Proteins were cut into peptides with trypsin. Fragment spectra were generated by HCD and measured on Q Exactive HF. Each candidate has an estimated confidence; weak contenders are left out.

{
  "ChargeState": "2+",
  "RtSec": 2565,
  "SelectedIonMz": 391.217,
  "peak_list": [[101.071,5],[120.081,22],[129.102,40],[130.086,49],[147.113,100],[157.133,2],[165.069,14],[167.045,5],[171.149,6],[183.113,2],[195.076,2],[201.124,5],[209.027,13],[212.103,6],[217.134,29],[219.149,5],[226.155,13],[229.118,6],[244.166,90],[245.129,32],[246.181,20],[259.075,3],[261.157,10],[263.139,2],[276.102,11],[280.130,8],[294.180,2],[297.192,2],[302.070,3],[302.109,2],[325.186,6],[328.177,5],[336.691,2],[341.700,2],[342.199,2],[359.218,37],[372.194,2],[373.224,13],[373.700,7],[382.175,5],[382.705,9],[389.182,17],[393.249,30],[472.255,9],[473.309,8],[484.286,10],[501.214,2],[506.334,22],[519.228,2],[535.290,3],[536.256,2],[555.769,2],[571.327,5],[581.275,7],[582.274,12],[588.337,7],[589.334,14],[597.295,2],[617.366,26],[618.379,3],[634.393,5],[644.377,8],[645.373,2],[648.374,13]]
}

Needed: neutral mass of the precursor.
Neutral mass = 2 × (m/z − 1.00728) = 780.419 Da.

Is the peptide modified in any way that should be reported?
Modified: yes (oxidation on M3).

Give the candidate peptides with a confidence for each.
  AGM[+15.9949]LFVK (confident, 99%)

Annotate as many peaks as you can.
y1 = 147.113, y1-17 = 130.086, y1-18 = 129.102, prec-64^2 = 359.218, y3 = 393.249, y4 = 506.334, imm(F) = 120.081, y2 = 246.181, b4 = 389.182, b3 = 276.102, b5-64 = 472.255, prec-17^2 = 382.705, b4-64 = 325.186, b3-64 = 212.103, b6-64 = 571.327, a2 = 101.071, b5 = 536.256

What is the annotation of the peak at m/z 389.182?
The peak at m/z 389.182 comes from b4, that is, the first 4 residues (AGML), charge 1+.

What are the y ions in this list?
y1, y2, y3 and y4.

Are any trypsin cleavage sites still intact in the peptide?
None were missed.

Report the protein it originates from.
Zn-dependent hydrolase (BSQ49_10130, A0A3Q8CKS9, Liquorilactobacillus hordei), residues 383 to 389.